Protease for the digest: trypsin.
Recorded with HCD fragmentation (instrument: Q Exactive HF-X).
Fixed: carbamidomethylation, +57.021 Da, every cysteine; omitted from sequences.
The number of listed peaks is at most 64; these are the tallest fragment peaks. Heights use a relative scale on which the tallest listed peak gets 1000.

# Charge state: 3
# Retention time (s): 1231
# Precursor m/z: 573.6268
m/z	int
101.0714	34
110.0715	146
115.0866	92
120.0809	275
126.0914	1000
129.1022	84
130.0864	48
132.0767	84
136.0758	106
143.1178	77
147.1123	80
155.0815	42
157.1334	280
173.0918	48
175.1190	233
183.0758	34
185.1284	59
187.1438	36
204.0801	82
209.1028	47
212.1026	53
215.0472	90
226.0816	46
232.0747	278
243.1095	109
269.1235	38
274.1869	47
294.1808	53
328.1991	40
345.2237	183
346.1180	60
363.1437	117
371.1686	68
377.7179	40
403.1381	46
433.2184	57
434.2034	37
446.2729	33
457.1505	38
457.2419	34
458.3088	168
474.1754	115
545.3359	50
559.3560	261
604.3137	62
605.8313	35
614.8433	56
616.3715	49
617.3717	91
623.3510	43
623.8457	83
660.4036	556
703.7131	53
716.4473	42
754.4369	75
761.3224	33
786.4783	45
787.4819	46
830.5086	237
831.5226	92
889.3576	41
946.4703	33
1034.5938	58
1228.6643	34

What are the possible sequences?
ACNQPNGFK(ac)TTIAVR (99%)

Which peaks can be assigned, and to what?
175.1190 = y1 | 274.1869 = y2 | 345.2237 = y3 | 458.3088 = y4 | 559.3560 = y5 | 660.4036 = y6 | 830.5086 = y7 | 1034.5938 = y9 | 623.3510 = y11^2+ | 232.0747 = b2 | 346.1180 = b3 | 474.1754 = b4 | 889.3576 = b8 | 328.1991 = y3-NH3 | 1228.6643 = y11-NH3 | 614.8433 = y11-NH3^2+ | 457.1505 = b4-NH3 | 204.0801 = a2 | 157.1334 = IA-CO internal | 185.1284 = IA internal | 212.1026 = PN internal | 243.1095 = NQ internal | 269.1235 = PNG internal | 403.1381 = CNQ internal | 101.0714 = imm(Q) | 120.0809 = imm(F) | 126.0914 = imm(K(ac)-NH3) | 143.1178 = imm(K(ac))